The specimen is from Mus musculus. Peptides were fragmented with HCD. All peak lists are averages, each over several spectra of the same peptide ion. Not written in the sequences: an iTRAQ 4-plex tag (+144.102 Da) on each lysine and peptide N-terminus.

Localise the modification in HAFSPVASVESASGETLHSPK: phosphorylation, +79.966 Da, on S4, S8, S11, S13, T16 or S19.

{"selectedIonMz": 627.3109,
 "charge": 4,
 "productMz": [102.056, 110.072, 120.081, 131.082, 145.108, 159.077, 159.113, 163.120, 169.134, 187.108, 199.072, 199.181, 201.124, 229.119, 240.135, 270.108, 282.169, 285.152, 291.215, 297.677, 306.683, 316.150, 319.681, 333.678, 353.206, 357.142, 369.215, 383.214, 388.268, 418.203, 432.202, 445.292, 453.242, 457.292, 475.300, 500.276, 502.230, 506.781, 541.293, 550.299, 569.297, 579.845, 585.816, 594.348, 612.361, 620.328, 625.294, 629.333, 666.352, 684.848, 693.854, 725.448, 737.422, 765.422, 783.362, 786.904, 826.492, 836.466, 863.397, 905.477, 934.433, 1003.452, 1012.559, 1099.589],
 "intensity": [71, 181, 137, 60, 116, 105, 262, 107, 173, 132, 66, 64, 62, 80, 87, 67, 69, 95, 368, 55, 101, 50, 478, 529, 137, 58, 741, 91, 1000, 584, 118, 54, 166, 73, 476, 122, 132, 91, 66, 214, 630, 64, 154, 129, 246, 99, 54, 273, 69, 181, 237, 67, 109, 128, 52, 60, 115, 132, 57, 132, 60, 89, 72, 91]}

b6++ at 432.202, y14++ at 786.904 and b7 at 934.433 can be matched with the modification on S4, but not with it on S8. S4, not S11, is consistent with b6++ at 432.202, y11++ at 629.333 and y12++ at 693.854. The signal assigned to y9++ at 550.299, y11++ at 629.333 and y12++ at 693.854 is compatible with S4 and not with S13. So it is S4: HAFS(ph)PVASVESASGETLHSPK.

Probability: 0.99
Matched peaks:
m/z 102.056: immonium E
m/z 110.072: immonium H
m/z 120.081: immonium F
m/z 131.082: internal AS-CO
m/z 145.108: tag ion
m/z 159.077: internal AS
m/z 159.113: internal SV-CO
m/z 187.108: internal SV
m/z 201.124: internal VE-CO
m/z 229.119: internal VE
m/z 282.169: b1
m/z 285.152: b4-H3PO4++
m/z 291.215: y1
m/z 297.677: y4-H2O++
m/z 306.683: y4++
m/z 316.150: internal SVE
m/z 333.678: b5-H3PO4++
m/z 353.206: b2
m/z 383.214: b6-H3PO4++
m/z 388.268: y2
m/z 432.202: b6++
m/z 457.292: y3-H2O
m/z 475.300: y3
m/z 500.276: b3
m/z 502.230: b8-H2O++
m/z 506.781: y8++
m/z 541.293: y9-H2O++
m/z 550.299: y9++
m/z 569.297: b4-H3PO4
m/z 585.816: y10++
m/z 594.348: y4-H2O
m/z 612.361: y4
m/z 620.328: y11-H2O++
m/z 625.294: b10++
m/z 629.333: y11++
m/z 666.352: b5-H3PO4
m/z 684.848: y12-H2O++
m/z 693.854: y12++
m/z 725.448: y5
m/z 765.422: b6-H3PO4
m/z 786.904: y14++
m/z 826.492: y6
m/z 863.397: b6
m/z 934.433: b7
m/z 1003.452: b8-H2O
m/z 1012.559: y8
m/z 1099.589: y9